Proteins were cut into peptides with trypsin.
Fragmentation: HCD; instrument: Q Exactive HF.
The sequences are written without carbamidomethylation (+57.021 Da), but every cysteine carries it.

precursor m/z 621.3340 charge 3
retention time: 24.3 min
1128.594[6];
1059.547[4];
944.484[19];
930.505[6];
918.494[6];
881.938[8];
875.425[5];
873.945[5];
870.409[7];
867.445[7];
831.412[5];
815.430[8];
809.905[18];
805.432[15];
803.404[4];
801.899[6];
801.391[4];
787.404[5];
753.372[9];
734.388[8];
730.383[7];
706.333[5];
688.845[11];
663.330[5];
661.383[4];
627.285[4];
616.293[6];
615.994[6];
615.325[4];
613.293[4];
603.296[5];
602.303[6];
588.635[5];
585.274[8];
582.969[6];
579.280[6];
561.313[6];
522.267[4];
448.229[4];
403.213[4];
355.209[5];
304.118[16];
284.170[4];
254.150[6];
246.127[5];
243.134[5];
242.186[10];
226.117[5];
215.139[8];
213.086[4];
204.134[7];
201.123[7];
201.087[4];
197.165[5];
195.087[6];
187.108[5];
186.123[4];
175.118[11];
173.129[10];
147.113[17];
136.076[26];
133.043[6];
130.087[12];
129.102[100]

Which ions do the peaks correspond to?
129.102: y1-H2O, 944.484: b8, 147.113: y1, 805.432: y7, 130.087: y1-NH3, 242.186: b2, 815.430: b7, 734.388: y6, 867.445: y15²⁺, 918.494: y8, 801.899: y14-H2O²⁺, 133.043: immonium C(cam), 1128.594: b10, 787.404: y7-H2O, 355.209: y3, 603.296: y5-H2O, 615.325: parent-H2O³⁺, 284.170: y2, 403.213: y7²⁺

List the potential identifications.
1. KLQTLCAEIAIHEAHK 99%

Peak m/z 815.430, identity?
That's b7 at m/z 815.430, in other words the first 7 residues (KLQTLCA), charge 1+.

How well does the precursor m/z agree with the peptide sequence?
The mass error is -4.2 ppm, as the calculated m/z is 621.3366.

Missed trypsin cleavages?
After K1; 1 in total.

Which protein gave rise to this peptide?
Spectrin beta chain (PMEA_00014507, A0AAU9X0S5, Pocillopora meandrina), residues 1596 to 1611.